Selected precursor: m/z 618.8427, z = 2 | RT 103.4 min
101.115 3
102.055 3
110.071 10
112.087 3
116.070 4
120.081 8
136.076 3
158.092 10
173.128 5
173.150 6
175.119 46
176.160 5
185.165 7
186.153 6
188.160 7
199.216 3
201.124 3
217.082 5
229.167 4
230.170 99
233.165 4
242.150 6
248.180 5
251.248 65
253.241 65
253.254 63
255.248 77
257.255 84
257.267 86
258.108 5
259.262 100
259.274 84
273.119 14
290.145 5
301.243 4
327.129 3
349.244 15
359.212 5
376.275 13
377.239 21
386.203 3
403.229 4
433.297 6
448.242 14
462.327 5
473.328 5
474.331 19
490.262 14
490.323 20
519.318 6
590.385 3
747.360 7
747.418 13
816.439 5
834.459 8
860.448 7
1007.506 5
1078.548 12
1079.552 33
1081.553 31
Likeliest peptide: (tmt)-FIQESLDR
How sure: 99%
Modified residues: a TMT 6/10/11-plex tag on the N-terminus
Formula: C52[13C]4H90N13[15N]O17
Calculated mass: 1235.6713 Da
Mass error: -0.4 ppm
Bonds covered: 6 of 7
From protein: ABC-type glutathione-S-conjugate transporter (MGAL_10B069087, A0A8B6BQI9)
Protein positions: 1201-1208
Observed mass: 1235.671 Da
Order not shown by the fragments: Q3-E4
What each peak is:
175.119 → y1
290.145 → y2
403.229 → y3
490.262 → y4
747.360 → y6
860.448 → y7
377.239 → b1
490.323 → b2
747.418 → b4
834.459 → b5
158.092 → y1-17
273.119 → y2-17
386.203 → y3-17
816.439 → b5-18
349.244 → a1
462.327 → a2
590.385 → a3
102.055 → imm E
112.087 → imm R-17
120.081 → imm F
230.170 → intact tag

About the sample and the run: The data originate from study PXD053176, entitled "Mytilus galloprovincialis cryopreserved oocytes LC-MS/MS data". The sample under study is from Mytilus galloprovincialis. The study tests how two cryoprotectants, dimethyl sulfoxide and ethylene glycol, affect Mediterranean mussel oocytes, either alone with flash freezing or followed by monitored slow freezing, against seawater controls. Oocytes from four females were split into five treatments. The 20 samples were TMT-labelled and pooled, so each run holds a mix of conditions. The sample: material: oocytes; multiplexed conditions: seawater control, DMSO 1.5 M, ethylene glycol 1.5 M, each cryoprotectant with flash freezing or monitored slow freezing; fraction: 4. Enzymatic digestion was performed using trypsin. Instrument for these spectra: LTQ Orbitrap Elite.